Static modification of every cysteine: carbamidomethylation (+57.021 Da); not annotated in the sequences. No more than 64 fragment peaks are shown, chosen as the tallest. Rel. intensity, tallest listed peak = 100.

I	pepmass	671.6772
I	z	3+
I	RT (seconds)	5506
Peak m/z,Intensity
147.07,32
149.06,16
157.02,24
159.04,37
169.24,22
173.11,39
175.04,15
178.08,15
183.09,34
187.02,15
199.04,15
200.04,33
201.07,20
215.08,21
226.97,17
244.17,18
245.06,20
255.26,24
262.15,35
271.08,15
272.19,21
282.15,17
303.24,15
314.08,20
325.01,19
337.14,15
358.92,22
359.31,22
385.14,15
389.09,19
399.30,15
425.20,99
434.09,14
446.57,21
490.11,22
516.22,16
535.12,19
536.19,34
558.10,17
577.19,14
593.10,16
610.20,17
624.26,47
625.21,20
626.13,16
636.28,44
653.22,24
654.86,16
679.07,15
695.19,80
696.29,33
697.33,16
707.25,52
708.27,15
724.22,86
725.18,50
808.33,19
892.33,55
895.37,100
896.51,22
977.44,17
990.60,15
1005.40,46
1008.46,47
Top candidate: NPFMYAPAILSLAAQYDK (0.99)
Calculated monoisotopic mass: 2012.0077 Da; Error: +1.0 ppm; Explained intensity: 52%; Cleavages seen: 12 of 17; Residues whose order the peaks leave open: N1-M4, P7-A8, A14-Q15
Annotated peaks:
y1: 147.07
y2-NH3: 245.06
y2: 262.15
y3: 425.20
b4: 490.11
y4-NH3: 536.19
y5: 624.26
y5 iso1: 625.21
b5: 653.22
y6: 695.19
y6 iso1: 696.29
b6-NH3: 707.25
b6-NH3 iso1: 708.27
b6: 724.22
b6 iso1: 725.18
y7: 808.33
b8: 892.33
y8: 895.37
y8 iso1: 896.51
b9: 1005.40
y9: 1008.46

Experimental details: The digest was prepared with trypsin. Fragmentation technique: HCD. Fragments were measured at unit resolution, so match them within 0.5 m/z.